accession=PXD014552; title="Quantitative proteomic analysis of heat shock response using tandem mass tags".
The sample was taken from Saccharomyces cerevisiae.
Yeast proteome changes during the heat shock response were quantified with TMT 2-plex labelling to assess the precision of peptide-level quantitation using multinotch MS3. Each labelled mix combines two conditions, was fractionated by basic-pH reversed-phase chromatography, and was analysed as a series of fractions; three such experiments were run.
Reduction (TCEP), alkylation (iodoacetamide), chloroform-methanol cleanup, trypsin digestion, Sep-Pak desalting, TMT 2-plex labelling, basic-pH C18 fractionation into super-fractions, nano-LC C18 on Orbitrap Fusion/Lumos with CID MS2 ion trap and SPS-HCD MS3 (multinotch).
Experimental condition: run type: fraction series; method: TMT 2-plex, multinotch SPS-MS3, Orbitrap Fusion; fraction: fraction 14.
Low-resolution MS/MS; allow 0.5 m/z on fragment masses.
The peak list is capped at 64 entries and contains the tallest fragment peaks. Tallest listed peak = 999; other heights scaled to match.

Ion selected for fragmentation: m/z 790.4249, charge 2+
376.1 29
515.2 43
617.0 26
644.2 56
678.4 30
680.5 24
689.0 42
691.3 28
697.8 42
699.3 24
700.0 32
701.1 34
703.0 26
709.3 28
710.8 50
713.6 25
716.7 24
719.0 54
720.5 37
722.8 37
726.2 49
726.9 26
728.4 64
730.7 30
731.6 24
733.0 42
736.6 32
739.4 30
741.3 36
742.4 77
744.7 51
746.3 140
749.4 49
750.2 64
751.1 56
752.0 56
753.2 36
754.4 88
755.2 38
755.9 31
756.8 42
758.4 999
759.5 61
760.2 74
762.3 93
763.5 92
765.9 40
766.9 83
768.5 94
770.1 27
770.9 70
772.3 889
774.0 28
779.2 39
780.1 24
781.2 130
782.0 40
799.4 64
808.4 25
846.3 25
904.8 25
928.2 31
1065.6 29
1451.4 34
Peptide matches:
- (tmt)-VADENGM(ox)ELK(tmt) (confidence 85%)
- something else (confidence 15%)
Mods: a TMT 6/10/11-plex tag on the N-terminus, oxidation on M7 and a TMT 6/10/11-plex tag on K10
Monoisotopic mass: 1578.8329 Da
Error: +1.5 ppm
Explained intensity: 29%
Cleavages seen: 4 of 9
Protein's organism: Saccharomyces cerevisiae
Measured neutral mass: 1578.835 Da
Order taken from the database: V1-D3, G6-L9
Interpreted peaks: 376.1 y1; 515.2 b3; 644.2 b4; 741.3 b5-NH3; 758.4 b5; 759.5 b5 iso1; 781.2 precursor-H2O++; 1065.6 y7